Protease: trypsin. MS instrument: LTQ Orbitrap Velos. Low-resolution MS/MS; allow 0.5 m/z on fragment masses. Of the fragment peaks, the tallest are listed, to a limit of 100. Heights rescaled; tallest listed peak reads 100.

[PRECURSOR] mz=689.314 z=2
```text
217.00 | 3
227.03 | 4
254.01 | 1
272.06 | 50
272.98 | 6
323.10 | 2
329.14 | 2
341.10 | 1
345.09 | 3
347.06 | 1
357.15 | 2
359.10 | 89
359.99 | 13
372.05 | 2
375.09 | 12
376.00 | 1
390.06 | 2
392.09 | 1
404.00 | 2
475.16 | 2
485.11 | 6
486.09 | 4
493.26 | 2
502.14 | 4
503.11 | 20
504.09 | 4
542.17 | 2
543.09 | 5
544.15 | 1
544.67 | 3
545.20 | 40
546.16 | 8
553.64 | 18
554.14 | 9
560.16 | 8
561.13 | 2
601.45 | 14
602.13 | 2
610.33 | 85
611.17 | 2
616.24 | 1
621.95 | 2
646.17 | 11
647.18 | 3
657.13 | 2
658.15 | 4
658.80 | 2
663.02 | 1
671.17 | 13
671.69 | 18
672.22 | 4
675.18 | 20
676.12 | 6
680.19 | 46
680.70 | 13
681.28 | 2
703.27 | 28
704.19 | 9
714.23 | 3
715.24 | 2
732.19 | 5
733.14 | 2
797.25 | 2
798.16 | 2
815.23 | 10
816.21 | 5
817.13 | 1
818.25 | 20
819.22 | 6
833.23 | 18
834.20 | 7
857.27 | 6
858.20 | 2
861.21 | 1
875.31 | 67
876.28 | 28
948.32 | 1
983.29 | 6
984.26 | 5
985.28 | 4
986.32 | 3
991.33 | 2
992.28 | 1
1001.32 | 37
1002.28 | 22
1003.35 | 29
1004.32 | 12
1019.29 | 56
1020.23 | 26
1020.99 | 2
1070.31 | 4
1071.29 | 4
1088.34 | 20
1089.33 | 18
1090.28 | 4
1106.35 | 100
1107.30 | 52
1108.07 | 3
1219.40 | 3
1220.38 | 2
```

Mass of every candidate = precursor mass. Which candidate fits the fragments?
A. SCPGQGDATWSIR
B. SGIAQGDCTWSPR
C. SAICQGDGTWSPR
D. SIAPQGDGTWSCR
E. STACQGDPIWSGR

Answer: C (SAICQGDGTWSPR). Matched b and y ions stand at 9 for A, 11 for B, 20 for C, 5 for D and 4 for E.

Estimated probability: 99%
Peaks accounted for: 272.06: y2 or b3; 359.10: y3; 359.99: y3 13C; 375.09: b4; 376.00: b4 13C; 475.16: a5; 485.11: b5-H2O; 502.14: y9++; 503.11: b5; 504.09: b5 13C; 542.17: b6-H2O; 543.09: b6-NH3; 544.15: b6-NH3 13C; 545.20: y4; 546.16: y4 13C; 553.64: y10++; 560.16: b6; 561.13: b6 13C; 610.33: y11++; 646.17: y5; 657.13: b7-H2O; 658.15: b7-NH3; 675.18: b7; 676.12: b7 13C; 680.19: parent-H2O++; 703.27: y6; 704.19: y6 13C; 714.23: b8-H2O; 732.19: b8; 733.14: b8 13C; 815.23: b9-H2O; 818.25: y7; 819.22: y7 13C; 833.23: b9; 834.20: b9 13C; 857.27: y8-H2O; 875.31: y8; 876.28: y8 13C; 1001.32: b10-H2O; 1003.35: y9; 1004.32: y9 13C; 1019.29: b10; 1020.23: b10 13C; 1088.34: b11-H2O or y10-H2O; 1106.35: y10; 1107.30: y10 13C; 1219.40: y11; 1220.38: y11 13C